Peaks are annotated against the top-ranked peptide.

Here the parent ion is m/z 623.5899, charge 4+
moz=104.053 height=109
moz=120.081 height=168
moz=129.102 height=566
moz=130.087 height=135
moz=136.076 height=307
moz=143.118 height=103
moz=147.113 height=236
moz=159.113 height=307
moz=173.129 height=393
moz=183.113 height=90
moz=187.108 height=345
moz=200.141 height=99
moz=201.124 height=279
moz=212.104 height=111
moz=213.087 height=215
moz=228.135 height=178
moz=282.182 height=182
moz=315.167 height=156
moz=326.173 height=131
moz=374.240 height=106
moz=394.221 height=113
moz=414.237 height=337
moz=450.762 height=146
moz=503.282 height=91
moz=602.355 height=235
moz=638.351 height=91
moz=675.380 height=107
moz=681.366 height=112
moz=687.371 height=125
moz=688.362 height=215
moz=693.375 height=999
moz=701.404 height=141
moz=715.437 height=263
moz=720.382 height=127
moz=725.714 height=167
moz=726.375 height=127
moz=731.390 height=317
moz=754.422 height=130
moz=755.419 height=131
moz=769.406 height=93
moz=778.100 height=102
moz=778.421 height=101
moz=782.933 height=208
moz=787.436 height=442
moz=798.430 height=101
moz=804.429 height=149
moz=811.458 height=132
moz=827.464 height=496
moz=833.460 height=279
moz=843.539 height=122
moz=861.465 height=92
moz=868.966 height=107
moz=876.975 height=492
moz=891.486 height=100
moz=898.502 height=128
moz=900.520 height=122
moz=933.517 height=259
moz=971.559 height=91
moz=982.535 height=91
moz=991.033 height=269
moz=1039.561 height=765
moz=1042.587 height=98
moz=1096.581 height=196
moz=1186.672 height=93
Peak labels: y1 at 147.113, y3 at 374.240, y4 at 503.282, y5 at 602.355, y6 at 715.437, y7 at 843.539, y10 at 1186.672, y12²⁺ at 701.404, y13²⁺ at 782.933, y14²⁺ at 833.460, y15²⁺ at 876.975, y16²⁺ at 933.517, y17²⁺ at 991.033, y18²⁺ at 1039.561, y18³⁺ at 693.375, y19²⁺ at 1096.581, y19³⁺ at 731.390, b2 at 187.108, b4 at 414.237, y1-H2O at 129.102, y1-NH3 at 130.087, b3-H2O at 282.182, a2 at 159.113, internal SI-CO at 173.129, internal SI-H2O at 183.113, internal IN-CO at 200.141, internal SI at 201.124, internal NP at 212.104, internal PD at 213.087, internal IN at 228.135, internal SIN at 315.167, internal PDL at 326.173, immonium Y at 136.076
Candidate: VSINPDLSTYSKDEVKIVENLK
Estimated confidence: 0.50
Alternatives: VSINPDLSTYSKDEVKLVENLK, 0.50
Neutral mass: 2490.330 Da
Likely also present: RMMIVGVLAAPEGINAVK [z=3] - b6 at 688.362, b7 at 787.436, y8 at 827.464, y9 at 898.502, b8 at 900.520, b9 at 971.559, b10 at 1042.587

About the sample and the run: Species listed for the study: Nitratidesulfovibrio vulgaris str. Hildenborough and Methanococcus maripaludis S2. Conditions of this sample: treatment: monoculture; material: whole cells; medium: CCMA medium, anaerobic, 37 °C; time: stationary phase. The proteins were cleaved with trypsin. Setup: Orbitrap Exploris 480, HCD.